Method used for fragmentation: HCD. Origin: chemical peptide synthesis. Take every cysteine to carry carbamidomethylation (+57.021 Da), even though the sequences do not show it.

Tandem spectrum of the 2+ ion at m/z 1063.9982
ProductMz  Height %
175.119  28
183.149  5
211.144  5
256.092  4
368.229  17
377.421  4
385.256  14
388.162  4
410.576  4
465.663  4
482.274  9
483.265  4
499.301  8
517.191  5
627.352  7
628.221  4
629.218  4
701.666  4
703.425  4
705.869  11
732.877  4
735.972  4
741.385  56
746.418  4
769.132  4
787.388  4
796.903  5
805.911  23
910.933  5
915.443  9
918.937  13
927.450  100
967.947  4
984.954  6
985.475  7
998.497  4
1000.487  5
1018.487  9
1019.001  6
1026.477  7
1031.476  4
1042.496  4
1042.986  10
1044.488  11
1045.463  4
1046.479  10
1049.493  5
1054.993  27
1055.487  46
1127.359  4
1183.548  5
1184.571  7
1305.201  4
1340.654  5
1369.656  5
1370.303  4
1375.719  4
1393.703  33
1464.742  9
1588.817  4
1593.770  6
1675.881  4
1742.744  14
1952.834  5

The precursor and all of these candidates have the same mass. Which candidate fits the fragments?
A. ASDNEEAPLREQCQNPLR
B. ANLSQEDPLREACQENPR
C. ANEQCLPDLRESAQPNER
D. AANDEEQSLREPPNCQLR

A - ASDNEEAPLREQCQNPLR. Matched b and y ions stand at 14 for A, 2 for B, 1 for C and 2 for D.

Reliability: 99%
Explained peaks: 175.119 -> y1; 183.149 -> PL-CO internal; 211.144 -> PL internal; 256.092 -> b3-H2O; 368.229 -> y3-NH3; 385.256 -> y3; 482.274 -> y4-NH3; 499.301 -> y4; 517.191 -> b5; 627.352 -> y5; 628.221 -> b6-H2O; 705.869 -> y11++; 732.877 -> y12-NH3++; 741.385 -> y12++; 787.388 -> y6; 796.903 -> y13-H2O++; 805.911 -> y13++; 915.443 -> y7; 918.937 -> y15-NH3++; 927.450 -> y15++; 967.947 -> b17-H2O++; 984.954 -> y16++; 1026.477 -> y8-H2O; 1044.488 -> y8; 1054.993 -> precursor-H2O++; 1055.487 -> precursor-NH3++; 1183.548 -> y9-NH3; 1393.703 -> y11-NH3; 1464.742 -> y12-NH3; 1593.770 -> y13-NH3; 1742.744 -> b15